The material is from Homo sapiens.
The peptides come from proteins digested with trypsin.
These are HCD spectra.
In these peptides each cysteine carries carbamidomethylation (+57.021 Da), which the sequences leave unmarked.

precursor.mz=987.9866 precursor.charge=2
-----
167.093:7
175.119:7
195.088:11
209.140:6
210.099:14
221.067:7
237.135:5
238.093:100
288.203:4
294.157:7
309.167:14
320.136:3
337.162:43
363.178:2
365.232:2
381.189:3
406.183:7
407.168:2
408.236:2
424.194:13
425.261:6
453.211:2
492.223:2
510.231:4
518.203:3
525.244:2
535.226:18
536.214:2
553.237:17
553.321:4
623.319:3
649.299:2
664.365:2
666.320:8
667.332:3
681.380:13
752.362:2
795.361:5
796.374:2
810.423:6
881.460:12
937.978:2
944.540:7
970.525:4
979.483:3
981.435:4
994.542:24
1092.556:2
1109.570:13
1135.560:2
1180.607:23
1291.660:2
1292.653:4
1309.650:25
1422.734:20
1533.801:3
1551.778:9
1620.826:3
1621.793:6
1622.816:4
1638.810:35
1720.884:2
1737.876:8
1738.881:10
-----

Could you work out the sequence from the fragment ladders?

Precursor (2+) at m/z 987.9866: neutral mass 1973.959 Da.

y ladder from the C-terminus, baseline water + proton = 19.018:
y1 175.119: +156.101 = R
y2 288.203: +113.084 = L/I
y3 425.261: +137.058 = H
y4 553.321: +128.060 = Q
y5 681.380: +128.059 = Q
y6 810.423: +129.043 = E
y7 881.460: +71.037 = A
y8 994.542: +113.082 = L/I
y9 1109.570: +115.028 = D
y10 1180.607: +71.037 = A
y11 1309.650: +129.043 = E
y12 1422.734: +113.084 = L/I
y13 1551.778: +129.044 = E
y14 1638.810: +87.032 = S
y15 1737.876: +99.066 = V
From the final y ion to the whole peptide (MH+): 237.09 = an unresolved gap

b ladder, starting at 1.007 for a proton, read from the N-terminus:
b(n) 238.093: +237.086 = an unresolved gap
b(n) 337.162: +99.069 = V
b(n) 424.194: +87.032 = S
b(n) 553.237: +129.043 = E
b(n) 666.320: +113.083 = L/I
b(n) 795.361: +129.041 = E
b(n) 981.435: +186.074 = a gap (could be W, or A + D, or E + G, in either order)

These steps get as far as {237.086}VSELEADLAEQQHLR, leaving the gaps open. Read L as L or I.

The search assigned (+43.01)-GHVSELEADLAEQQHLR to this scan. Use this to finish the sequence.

The gap of 237.086 is (+43.01)-GH, calculated 237.086.
Calculated mass 1973.956 Da; observed 1973.959 Da.

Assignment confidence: 99%
Annotated peaks:
  175.12 y1
  288.20 y2
  425.26 y3
  553.32 y4
  681.38 y5
  810.42 y6
  881.46 y7
  994.54 y8
  1109.57 y9
  1180.61 y10
  1309.65 y11
  1422.73 y12
  1551.78 y13
  1638.81 y14
  1737.88 y15
  937.98 y16++
  238.09 b2
  337.16 b3
  424.19 b4
  553.24 b5
  666.32 b6
  795.36 b7
  981.44 b9
  408.24 y3-NH3
  1621.79 y14-NH3
  406.18 b4-H2O
  535.23 b5-H2O
  210.10 a2
  309.17 a3
  525.24 a5
  209.14 int. HV-CO
  237.14 int. HV
  453.21 int. HVSE
  1738.88 y15 isotope